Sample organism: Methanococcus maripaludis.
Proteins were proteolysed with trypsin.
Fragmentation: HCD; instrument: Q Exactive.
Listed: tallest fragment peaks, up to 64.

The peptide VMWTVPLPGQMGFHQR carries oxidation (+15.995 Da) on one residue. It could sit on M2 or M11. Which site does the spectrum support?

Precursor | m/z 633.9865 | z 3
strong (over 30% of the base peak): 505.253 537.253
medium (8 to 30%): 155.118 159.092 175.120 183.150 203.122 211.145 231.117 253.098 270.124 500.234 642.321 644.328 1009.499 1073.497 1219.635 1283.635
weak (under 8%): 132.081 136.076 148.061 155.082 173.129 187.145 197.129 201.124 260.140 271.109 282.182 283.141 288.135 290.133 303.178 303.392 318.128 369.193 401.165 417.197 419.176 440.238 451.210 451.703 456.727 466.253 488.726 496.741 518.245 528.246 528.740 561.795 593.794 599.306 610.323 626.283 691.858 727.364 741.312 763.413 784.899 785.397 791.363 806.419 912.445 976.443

The evidence from y9^2 at 537.253, y11^2 at 642.321 and y9 at 1073.497 fits M11 and not M2. The modification is placed on M11, which gives VMWTVPLPGQM(ox)GFHQR.

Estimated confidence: firm, 99%
Fragment ions:
| m/z | ion |
|---|---|
| 155.082 | internal-PG |
| 159.092 | imm(W) |
| 173.129 | internal-TV-CO |
| 175.120 | y1 |
| 183.150 | internal-PL-CO |
| 197.129 | internal-VP |
| 201.124 | internal-TV |
| 203.122 | a2 |
| 211.145 | internal-PL |
| 231.117 | b2 |
| 260.140 | internal-WT-CO |
| 270.124 | internal-WT-H2O |
| 283.141 | internal-PGQ |
| 288.135 | internal-WT |
| 290.133 | internal-MW-CO |
| 303.178 | y2 |
| 318.128 | internal-MW |
| 401.165 | internal-MWT-H2O |
| 417.197 | b3 |
| 419.176 | internal-MWT |
| 440.238 | y3 |
| 451.703 | y7-NH3^2 |
| 456.727 | y8-CH4SO^2 |
| 488.726 | y8^2 |
| 500.234 | b4-H2O |
| 505.253 | y9-CH4SO^2 |
| 518.245 | b4 |
| 528.740 | y9-NH3^2 |
| 537.253 | y9^2 |
| 561.795 | y10-CH4SO^2 |
| 593.794 | y10^2 |
| 599.306 | b5-H2O |
| 610.323 | y11-CH4SO^2 |
| 642.321 | y11^2 |
| 644.328 | y5 |
| 691.858 | y12^2 |
| 727.364 | y6-CH4SO |
| 791.363 | y6 |
| 912.445 | y8-CH4SO |
| 976.443 | y8 |
| 1009.499 | y9-CH4SO |
| 1073.497 | y9 |
| 1219.635 | y11-CH4SO |
| 1283.635 | y11 |